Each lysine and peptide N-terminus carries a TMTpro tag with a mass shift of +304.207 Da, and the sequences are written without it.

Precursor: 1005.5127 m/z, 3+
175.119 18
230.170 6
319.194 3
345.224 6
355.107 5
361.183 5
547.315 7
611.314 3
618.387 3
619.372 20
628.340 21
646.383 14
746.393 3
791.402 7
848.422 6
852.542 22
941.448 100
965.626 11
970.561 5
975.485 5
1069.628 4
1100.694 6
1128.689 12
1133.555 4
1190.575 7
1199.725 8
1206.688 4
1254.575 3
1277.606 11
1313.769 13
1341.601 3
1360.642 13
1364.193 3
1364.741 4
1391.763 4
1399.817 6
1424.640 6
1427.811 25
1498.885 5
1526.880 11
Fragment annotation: 1427.811 = b7, 852.542 = b2, 628.340 = y6, 175.119 = y1, 1313.769 = b6, 1128.689 = b4, 1277.606 = y13-64, 1526.880 = b8, 965.626 = b3, 1199.725 = b5, 1190.575 = y12-64, 791.402 = y7, 1100.694 = a4, 1399.817 = a7, 1424.640 = y14-64, 975.485 = y9-64, 1498.885 = a8, 361.183 = y3, 1133.555 = y11-64, 1254.575 = y12, 1341.601 = y13, 611.314 = y6-17
Matches:
1. KDLYANNVM[Oxidation]SGGTTM[Oxidation]YPGIADR | near certain
Mods: oxidation on M9 and oxidation on M15
Protein: Actin, alpha skeletal muscle (Acta1, P68134)
Order taken from the database: K1-D2, G11-M15, P17-I19, A20-D21

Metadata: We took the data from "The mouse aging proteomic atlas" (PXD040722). Species of origin: Mus musculus. Conditions of this sample: strain: C57BL/6J; genotype: wild type; mixed in run: ages 6, 15, 24 and 30 months. The proteins were cleaved with trypsin. Acquisition instrument: Orbitrap Fusion Lumos.